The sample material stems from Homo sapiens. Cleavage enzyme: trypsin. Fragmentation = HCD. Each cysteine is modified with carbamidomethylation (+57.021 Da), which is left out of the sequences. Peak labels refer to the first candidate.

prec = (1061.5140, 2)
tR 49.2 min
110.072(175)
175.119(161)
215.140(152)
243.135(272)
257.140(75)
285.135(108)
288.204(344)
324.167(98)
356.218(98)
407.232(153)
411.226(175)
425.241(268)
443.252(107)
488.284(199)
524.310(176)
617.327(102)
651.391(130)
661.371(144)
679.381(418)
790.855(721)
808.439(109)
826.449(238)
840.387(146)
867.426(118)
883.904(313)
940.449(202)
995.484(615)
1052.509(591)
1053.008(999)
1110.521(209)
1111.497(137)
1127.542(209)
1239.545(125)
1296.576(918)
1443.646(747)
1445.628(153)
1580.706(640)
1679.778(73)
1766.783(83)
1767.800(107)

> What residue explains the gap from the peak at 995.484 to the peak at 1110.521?
The two peaks differ by 115.037; this matches aspartate (D), residue mass 115.027.

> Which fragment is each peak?
175.119 = y1; 288.204 = y2; 488.284 = y4; 617.327 = y5; 867.426 = y7; 995.484 = y9; 1110.521 = y10; 1239.545 = y11; 1296.576 = y12; 1443.646 = y13; 1580.706 = y14; 790.855 = y14 2+; 1679.778 = y15; 840.387 = y15 2+; 883.904 = y16 2+; 940.449 = y17 2+; 243.135 = b2; 356.218 = b3; 443.252 = b4; 679.381 = b6; 826.449 = b7; 1127.542 = b10; 425.241 = b4-H2O; 524.310 = b5-H2O; 661.371 = b6-H2O; 808.439 = b7-H2O; 215.140 = a2; 1052.509 = precursor-H2O 2+; 1053.008 = precursor-NH3 2+; 257.140 = int(HF-CO); 285.135 = int(HF); 324.167 = int(SVH); 110.072 = immonium H

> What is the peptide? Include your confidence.
ELISVHFGEDGASYEAEIR
Estimated confidence: confident, 99%
Competing matches: n/a

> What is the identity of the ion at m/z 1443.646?
The peak at m/z 1443.646 belongs to y13, i.e. the last 13 residues (FGEDGASYEAEIR), charge 1+.

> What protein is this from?
Rhophilin-1 (RHPN1, Q8TCX5), residues 128 to 146.